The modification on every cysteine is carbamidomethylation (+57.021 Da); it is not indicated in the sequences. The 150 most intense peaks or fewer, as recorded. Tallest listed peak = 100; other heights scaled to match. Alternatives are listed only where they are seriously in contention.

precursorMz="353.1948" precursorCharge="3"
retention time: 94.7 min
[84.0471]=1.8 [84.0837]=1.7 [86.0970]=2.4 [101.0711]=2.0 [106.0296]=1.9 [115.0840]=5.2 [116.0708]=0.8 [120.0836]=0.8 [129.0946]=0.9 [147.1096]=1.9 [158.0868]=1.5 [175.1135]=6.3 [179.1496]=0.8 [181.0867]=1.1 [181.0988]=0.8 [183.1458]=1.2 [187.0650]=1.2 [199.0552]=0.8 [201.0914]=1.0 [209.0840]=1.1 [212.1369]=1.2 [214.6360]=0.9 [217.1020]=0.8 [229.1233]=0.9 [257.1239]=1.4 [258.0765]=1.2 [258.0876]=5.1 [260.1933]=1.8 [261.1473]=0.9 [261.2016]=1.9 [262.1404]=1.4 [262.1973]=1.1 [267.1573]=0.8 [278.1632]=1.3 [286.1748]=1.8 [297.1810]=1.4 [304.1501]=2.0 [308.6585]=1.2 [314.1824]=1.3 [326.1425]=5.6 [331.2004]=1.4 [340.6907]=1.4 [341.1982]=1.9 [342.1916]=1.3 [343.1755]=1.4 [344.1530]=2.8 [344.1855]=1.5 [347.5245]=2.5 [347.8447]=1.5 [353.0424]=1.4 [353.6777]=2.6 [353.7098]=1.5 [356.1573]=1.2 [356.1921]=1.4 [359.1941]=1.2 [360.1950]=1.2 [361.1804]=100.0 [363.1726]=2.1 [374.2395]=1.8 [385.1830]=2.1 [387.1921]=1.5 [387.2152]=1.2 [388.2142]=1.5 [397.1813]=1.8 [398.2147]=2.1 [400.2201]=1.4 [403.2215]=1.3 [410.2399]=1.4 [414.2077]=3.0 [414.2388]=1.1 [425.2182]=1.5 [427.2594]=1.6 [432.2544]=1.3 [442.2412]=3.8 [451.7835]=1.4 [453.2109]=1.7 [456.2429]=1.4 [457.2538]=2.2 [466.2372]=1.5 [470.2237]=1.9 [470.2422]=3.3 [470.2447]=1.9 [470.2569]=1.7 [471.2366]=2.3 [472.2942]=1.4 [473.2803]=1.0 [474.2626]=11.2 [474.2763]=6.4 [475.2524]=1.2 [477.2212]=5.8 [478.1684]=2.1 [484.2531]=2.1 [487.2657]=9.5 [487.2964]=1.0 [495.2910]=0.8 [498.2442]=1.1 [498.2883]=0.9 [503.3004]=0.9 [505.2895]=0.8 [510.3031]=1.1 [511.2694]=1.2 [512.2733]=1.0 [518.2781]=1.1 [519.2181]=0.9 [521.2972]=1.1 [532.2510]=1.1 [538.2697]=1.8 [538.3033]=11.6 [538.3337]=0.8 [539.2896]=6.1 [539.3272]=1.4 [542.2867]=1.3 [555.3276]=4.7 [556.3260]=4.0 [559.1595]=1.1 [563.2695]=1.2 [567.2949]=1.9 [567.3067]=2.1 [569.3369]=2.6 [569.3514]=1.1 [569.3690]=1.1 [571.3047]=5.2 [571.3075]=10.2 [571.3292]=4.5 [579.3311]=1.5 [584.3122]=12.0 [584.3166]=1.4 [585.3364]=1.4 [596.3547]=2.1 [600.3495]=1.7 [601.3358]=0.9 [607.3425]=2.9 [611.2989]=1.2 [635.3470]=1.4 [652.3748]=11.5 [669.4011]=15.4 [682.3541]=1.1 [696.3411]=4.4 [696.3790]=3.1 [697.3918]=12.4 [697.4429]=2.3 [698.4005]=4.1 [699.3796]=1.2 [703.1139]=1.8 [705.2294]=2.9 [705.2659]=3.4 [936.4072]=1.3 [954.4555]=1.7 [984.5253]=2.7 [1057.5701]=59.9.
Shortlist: no reliable match

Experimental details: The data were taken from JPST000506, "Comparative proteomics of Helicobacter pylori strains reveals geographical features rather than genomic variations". Sample conditions: organism: Helicobacter pylori. enzyme=trypsin.